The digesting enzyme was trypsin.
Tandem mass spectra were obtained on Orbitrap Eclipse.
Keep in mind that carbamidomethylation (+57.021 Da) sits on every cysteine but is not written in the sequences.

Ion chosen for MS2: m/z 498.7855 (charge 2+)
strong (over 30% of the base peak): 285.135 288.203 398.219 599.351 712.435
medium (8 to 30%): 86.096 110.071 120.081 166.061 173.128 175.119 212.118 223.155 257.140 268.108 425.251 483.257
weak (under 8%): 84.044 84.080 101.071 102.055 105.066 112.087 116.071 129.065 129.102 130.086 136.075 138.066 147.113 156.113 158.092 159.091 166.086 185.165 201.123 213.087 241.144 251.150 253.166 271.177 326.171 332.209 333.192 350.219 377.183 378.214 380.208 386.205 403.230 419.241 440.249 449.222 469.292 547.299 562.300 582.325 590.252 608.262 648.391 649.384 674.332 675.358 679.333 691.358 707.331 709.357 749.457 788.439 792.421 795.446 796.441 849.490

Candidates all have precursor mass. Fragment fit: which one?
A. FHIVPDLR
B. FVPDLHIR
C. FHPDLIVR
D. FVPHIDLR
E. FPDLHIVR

A

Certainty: 0.99
Assignments: 175.119 is y1, 288.203 is y2, 403.230 is y3, 599.351 is y5, 712.435 is y6, 849.490 is y7, 425.251 is y7 2+, 285.135 is b2, 398.219 is b3, 158.092 is y1-NH3, 271.177 is y2-NH3, 386.205 is y3-NH3, 483.257 is y4-NH3, 582.325 is y5-NH3, 380.208 is b3-H2O, 691.358 is b6-H2O, 257.140 is a2, 213.087 is internal-PD, 223.155 is internal-HI-CO, 251.150 is internal-HI, 326.171 is internal-PDL, 350.219 is internal-HIV, 86.096 is imm(L/I), 110.071 is imm(H), 112.087 is imm(R-NH3), 120.081 is imm(F)